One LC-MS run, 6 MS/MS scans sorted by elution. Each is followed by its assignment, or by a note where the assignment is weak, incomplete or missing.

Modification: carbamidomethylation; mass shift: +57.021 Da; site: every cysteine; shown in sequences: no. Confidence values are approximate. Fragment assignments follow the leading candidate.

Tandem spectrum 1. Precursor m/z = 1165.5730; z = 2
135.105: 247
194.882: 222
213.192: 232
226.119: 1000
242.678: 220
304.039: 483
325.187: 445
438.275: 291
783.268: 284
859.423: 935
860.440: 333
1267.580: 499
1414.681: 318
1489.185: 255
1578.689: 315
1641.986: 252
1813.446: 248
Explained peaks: 859.423 = y8, 1267.580 = y12, 325.187 = internal-LNP
Proposed peptide: SLNPQVIYFGGMYPEAGQMVK isolated at M+1
Est. probability: 0.60
Other possibilities: none found

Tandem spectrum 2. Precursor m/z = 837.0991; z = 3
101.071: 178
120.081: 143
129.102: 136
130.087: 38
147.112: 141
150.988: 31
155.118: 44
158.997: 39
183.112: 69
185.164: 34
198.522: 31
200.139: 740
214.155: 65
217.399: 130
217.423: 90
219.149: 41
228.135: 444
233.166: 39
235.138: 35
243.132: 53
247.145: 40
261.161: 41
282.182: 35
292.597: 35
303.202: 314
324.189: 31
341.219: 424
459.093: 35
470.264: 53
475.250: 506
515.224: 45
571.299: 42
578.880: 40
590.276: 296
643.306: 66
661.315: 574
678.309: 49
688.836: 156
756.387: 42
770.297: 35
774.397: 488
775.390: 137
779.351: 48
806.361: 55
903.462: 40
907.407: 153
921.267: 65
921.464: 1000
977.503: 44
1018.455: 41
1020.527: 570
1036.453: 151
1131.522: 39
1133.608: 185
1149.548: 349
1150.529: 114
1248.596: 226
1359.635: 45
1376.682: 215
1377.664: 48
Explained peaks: 147.112 = y1 +K, 303.202 = y3 +GV, 475.250 = y5 +GD, 590.276 = y6 +N[+0.9840], 661.315 = y7 +A, 774.397 = y8 +I, 921.464 = y9 +F, 1020.527 = y10 +V, 1133.608 = y11 +I, 228.135 = b2 +NL, 341.219 = b3 +L, 470.264 = b4 +E, 571.299 = b5 +T, 977.503 = b8 +YKD, 1149.548 = b10 +DG, 1248.596 = b11 +V, 1376.682 = b12 +Q, 688.836 = b12^2, 129.102 = y1-18, 130.087 = y1-17, 643.306 = y7-18, 756.387 = y8-18, 903.462 = y9-18, 324.189 = b3-17, 1131.522 = b10-18, 1359.635 = b12-17, 200.139 = a2, 219.149 = internal-VF-28, 233.166 = internal-FI-28, 243.132 = internal-LE, 247.145 = internal-VF, 261.161 = internal-FI, 101.071 = immonium Q, 120.081 = immonium F
Proposed peptide: NLLETYKDDGVQIVFIAN[+0.9840]GDGVK
Est. probability: 0.99
Other possibilities: none found
Intensity explained: 82%

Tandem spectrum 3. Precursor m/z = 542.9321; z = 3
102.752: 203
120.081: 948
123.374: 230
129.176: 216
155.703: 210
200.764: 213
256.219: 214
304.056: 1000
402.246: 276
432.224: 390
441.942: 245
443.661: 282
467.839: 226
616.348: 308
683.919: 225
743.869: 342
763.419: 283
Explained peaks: 432.224 = y3 +QER, 616.348 = y5 +AL, 763.419 = y6 +F, 120.081 = immonium F
Proposed peptide: SSDPFESLFALQER isolated at M+1
Est. probability: 0.60
Other possibilities: none found

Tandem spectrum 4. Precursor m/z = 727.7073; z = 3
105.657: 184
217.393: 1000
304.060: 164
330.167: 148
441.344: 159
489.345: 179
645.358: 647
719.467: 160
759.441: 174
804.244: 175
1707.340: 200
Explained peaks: 645.358 = y6, 330.167 = b3 +TEV
Proposed peptide: TEVINYVN[+0.9840]GGFDIIGQVVDK
Est. probability: 0.50
Other possibilities: TEVIN[+0.9840]YVNGGFDIIGQVVDK, probability 0.10

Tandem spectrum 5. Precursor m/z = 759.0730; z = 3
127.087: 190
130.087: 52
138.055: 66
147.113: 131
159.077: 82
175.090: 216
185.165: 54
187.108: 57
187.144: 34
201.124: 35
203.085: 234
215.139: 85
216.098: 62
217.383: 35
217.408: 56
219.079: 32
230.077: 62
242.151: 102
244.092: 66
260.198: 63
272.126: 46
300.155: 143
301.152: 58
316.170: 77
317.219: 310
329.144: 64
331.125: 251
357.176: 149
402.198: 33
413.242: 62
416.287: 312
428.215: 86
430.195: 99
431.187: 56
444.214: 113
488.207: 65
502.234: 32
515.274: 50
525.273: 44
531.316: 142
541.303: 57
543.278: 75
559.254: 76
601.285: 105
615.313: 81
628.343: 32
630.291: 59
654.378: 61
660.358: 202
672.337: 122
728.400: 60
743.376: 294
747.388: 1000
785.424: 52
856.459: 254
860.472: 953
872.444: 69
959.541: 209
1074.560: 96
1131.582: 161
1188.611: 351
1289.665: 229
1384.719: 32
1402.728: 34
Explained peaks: 147.113 = y1 +K, 260.198 = y2 +L, 317.219 = y3 +G, 416.287 = y4 +V, 531.316 = y5 +D, 660.358 = y6 +E, 747.388 = y7 +S, 860.472 = y8 +I, 959.541 = y9 +V, 1074.560 = y10 +D, 1131.582 = y11 +G, 1188.611 = y12 +G, 1289.665 = y13 +T, 1402.728 = y14 +L, 219.079 = b2 +AM[+15.9949], 872.444 = b8, 130.087 = y1-17, 1384.719 = y14-18, 785.424 = y16-17^2, 159.077 = internal-TG, 187.144 = internal-LT-28, 201.124 = internal-IS, 215.139 = internal-LT, 216.098 = internal-TGG, 230.077 = internal-GGD, 242.151 = internal-LQ, 244.092 = internal-QD, 272.126 = internal-GDV, 300.155 = internal-DIA, 329.144 = internal-GGDV, 331.125 = internal-TGGD, 357.176 = internal-LQD, 413.242 = internal-DIAI, 428.215 = internal-QDIA
Proposed peptide: AM[+15.9949]LQDIAILTGGDVISEDVGLK isolated at M+1
Est. probability: 0.90
Other possibilities: none found
Intensity explained: 67%

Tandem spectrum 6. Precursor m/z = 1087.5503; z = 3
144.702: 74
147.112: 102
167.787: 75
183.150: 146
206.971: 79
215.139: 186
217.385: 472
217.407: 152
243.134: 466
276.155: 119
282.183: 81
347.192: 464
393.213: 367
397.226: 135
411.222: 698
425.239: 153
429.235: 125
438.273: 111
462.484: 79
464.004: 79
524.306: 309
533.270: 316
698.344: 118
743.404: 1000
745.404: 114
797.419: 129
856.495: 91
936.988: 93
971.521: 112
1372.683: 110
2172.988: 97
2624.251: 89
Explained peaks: 147.112 = y1 +K, 276.155 = y2 +E, 347.192 = y3 +A, 533.270 = y4 +W, 743.404 = y6 +PL, 856.495 = y7 +L, 971.521 = y8 +D, 1372.683 = y12, 243.134 = b2 +EI, 429.235 = b4 +VS, 411.222 = b4-18, 524.306 = b5-18, 215.139 = a2, 397.226 = internal-PLW, 438.273 = internal-PIGGI
Proposed peptide: EIVSIPIGGIM[+15.9949]EVLSSDEGTNEDLPLWAEK isolated at M+3
Est. probability: 0.90
Other possibilities: none found
Intensity explained: 64%

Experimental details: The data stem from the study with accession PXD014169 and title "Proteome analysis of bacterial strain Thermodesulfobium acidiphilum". The origin of the sample is Thermodesulfobium acidiphilum. Proteome survey of the acidophilic sulfate-reducing bacterium Thermodesulfobium acidiphilum strain 3127-1. A single cell digest was fractionated off-line by strong cation exchange, and each fraction was analysed by LC-MS/MS. There are no experimental groups. Peptides were produced with trypsin as the protease. Fragment spectra were generated by HCD and measured on Q Exactive.